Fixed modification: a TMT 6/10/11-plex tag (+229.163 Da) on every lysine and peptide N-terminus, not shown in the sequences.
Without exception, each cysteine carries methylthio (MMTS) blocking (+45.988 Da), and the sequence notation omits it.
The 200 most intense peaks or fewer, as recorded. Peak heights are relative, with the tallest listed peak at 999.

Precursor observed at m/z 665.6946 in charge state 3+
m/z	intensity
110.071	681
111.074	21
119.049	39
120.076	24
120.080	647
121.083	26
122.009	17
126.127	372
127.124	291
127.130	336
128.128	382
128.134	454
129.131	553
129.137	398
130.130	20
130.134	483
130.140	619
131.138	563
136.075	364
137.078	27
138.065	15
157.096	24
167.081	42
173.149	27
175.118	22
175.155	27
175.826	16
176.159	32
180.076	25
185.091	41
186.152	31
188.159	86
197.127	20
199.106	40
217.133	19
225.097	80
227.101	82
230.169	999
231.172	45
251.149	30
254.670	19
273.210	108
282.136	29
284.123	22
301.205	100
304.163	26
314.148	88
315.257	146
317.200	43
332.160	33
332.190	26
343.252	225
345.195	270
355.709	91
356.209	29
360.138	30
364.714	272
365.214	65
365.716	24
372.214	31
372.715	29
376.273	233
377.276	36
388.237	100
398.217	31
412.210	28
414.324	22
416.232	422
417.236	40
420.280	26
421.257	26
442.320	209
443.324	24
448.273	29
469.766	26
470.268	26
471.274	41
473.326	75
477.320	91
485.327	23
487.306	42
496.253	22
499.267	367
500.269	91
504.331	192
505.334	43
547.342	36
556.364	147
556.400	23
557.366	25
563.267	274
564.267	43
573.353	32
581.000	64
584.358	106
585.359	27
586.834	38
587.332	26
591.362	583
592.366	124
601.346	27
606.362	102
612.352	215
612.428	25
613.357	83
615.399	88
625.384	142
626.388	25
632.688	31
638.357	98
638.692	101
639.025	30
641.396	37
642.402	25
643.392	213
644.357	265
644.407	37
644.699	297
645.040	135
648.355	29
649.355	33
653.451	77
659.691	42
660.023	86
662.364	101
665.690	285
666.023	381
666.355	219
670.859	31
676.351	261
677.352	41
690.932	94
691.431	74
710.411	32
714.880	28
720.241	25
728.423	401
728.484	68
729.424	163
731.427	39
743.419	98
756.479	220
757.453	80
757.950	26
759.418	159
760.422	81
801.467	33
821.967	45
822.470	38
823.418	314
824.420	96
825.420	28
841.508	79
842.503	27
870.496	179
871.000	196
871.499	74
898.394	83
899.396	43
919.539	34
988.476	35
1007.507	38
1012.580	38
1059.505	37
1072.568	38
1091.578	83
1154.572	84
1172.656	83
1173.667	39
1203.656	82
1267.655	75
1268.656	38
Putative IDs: {"DAM(ox)LFPSFIHSQK": "near certain, 99%"}
PTMs: oxidation on M3
Elemental formula: C86[13C]8H145N19[15N]2O24S
Monoisotopic mass: 1994.0701 Da
Explained intensity: 70%
Bond coverage: 11 of 12
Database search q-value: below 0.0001
From protein: Catalase (Cat, P04762)
Taxon: Rattus norvegicus
Neutral mass: 1994.062 Da
Stretches of unproven order: P6-S7
Annotated peaks:
- 110.071: Imm-H
- 111.074: Imm-H isotope
- 120.080: Imm-F
- 121.083: Imm-F isotope
- 126.127: reporter
- 127.124: reporter
- 127.130: reporter
- 128.128: reporter
- 128.134: reporter
- 129.131: reporter
- 129.137: reporter
- 130.130: reporter
- 130.134: reporter
- 130.140: reporter
- 131.138: reporter
- 157.096: internal-PS-CO
- 167.081: internal-PS-H2O
- 185.091: internal-PS
- 225.097: internal-HS
- 230.169: tag ion
- 231.172: tag ion isotope
- 251.149: internal-IH
- 317.200: a1
- 332.160: internal-AM(ox)L
- 345.195: b1
- 355.709: y4-H2O(2+)
- 356.209: y4-H2O(2+) isotope
- 364.714: y4(2+)
- 365.214: y4(2+) isotope
- 365.716: y4(2+) 2nd isotope
- 376.273: y1
- 377.276: y1 isotope
- 388.237: a2
- 398.217: internal-FIH
- 416.232: b2
- 417.236: b2 isotope
- 421.257: y5(2+)
- 487.306: y2-NH3
- 499.267: b3-CH4SO
- 500.269: b3-CH4SO isotope
- 504.331: y2
- 505.334: y2 isotope
- 563.267: b3
- 564.267: b3 isotope
- 573.353: y3-H2O
- 586.834: y8(2+)
- 587.332: y8(2+) isotope
- 591.362: y3
- 592.366: y3 isotope
- 612.352: b4-CH4SO
- 613.357: b4-CH4SO isotope
- 644.357: prec-CH4SO(3+)
- 648.355: a4
- 659.691: prec-H2O(3+)
- 660.023: prec-NH3(3+)
- 665.690: prec(3+)
- 666.023: prec(3+) isotope
- 666.355: prec(3+) 2nd isotope
- 676.351: b4
- 677.352: b4 isotope
- 710.411: y4-H2O
- 728.423: y4
- 729.424: y4 isotope
- 759.418: b5-CH4SO
- 760.422: b5-CH4SO isotope
- 823.418: b5
- 824.420: b5 isotope
- 825.420: b5 2nd isotope
- 841.508: y5
- 1007.507: b7
- 1154.572: b8
- 1172.656: y8
- 1173.667: y8 isotope
- 1203.656: b9-CH4SO
- 1267.655: b9
- 1268.656: b9 isotope

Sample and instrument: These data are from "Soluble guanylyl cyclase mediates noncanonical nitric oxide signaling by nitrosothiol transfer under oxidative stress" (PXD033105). The study's record names Mus musculus and Rattus norvegicus. Protease: trypsin. The spectra were recorded on Q Exactive HF.